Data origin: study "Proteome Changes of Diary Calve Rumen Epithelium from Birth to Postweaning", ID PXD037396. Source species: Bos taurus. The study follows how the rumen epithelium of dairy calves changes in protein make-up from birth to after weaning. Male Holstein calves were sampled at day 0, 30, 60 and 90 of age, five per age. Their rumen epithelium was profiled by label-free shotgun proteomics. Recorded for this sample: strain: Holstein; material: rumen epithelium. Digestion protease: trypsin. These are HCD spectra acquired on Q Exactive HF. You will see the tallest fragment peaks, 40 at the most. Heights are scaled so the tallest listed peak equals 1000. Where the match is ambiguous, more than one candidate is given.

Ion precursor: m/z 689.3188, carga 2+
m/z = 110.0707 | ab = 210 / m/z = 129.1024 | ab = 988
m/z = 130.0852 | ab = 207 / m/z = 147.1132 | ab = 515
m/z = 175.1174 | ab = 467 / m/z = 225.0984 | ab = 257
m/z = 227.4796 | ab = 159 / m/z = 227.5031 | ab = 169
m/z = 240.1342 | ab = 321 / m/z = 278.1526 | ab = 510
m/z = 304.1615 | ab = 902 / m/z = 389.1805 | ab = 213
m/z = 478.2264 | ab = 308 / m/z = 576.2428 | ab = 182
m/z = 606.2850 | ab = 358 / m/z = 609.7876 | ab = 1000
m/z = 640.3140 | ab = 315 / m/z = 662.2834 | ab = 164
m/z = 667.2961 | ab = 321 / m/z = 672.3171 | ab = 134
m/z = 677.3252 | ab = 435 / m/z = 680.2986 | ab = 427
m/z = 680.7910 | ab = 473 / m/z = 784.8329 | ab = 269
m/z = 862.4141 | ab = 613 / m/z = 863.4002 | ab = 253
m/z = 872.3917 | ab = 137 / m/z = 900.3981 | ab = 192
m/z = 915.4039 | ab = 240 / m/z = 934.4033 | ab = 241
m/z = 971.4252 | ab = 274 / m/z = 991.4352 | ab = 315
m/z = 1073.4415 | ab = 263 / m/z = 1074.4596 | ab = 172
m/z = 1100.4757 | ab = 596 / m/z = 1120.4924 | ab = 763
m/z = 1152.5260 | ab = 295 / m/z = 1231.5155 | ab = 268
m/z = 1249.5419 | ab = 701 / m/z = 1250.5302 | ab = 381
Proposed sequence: KEEEGQAGAAEMK
Estimated confidence: firm
Mass error: -0.8 ppm | Share of listed intensity explained: 56% | Bonds covered: 10 of 12 | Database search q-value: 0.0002 | Residues whose order the peaks leave open: G5-Q6, G8-A9
Ion assignments:
129.1024 y_1-H2O
130.0852 y_1-NH3
147.1132 y_1
240.1342 b_2-H2O
278.1526 y_2
389.1805 y_3-H2O
478.2264 y_4
606.2850 y_6
677.3252 y_7
680.2986 p-H2O++
680.7910 p-NH3++
862.4141 y_9
900.3981 b_9
971.4252 b_10
991.4352 y_10
1100.4757 b_11
1120.4924 y_11
1231.5155 b_12
1249.5419 y_12